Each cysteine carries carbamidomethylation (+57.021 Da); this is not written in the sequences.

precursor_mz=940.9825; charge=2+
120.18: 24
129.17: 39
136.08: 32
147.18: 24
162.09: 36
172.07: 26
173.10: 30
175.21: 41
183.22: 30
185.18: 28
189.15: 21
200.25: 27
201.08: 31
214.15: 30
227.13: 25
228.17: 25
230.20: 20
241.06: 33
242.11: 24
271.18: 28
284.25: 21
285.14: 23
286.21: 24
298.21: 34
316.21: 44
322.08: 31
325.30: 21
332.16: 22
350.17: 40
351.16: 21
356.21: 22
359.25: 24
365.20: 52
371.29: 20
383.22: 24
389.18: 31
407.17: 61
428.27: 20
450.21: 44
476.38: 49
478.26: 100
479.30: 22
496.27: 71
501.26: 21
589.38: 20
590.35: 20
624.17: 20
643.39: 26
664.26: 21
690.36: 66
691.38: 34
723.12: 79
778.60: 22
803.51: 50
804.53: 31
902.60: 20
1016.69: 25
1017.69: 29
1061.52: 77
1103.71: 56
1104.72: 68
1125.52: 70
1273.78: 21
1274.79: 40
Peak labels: 175.21 = y(1) +R, 389.18 = y(3) +TL, 476.38 = y(4) +S, 589.38 = y(5) +L, 690.36 = y(6) +T, 803.51 = y(7) +I, 902.60 = y(8) +V, 1016.69 = y(9) +N, 1103.71 = y(10) +S, 1273.78 = y(12) +GL, 271.18 = y(2)-NH3, 371.29 = y(3)-H2O, 590.35 = b(5)-H2O, 120.18 = immonium F, 691.38 = y(6) isotope, 804.53 = y(7) isotope
Potential peptides: {"(+43.01)-FCGAEGLSNVITLSTLR": "55%", "other": "45%"}
Precursor neutral mass: 1879.950 Da

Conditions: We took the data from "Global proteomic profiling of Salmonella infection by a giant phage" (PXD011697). Protein digestion was performed with trypsin. The data come from Orbitrap Fusion Lumos. Fragment tolerance: 0.5 m/z.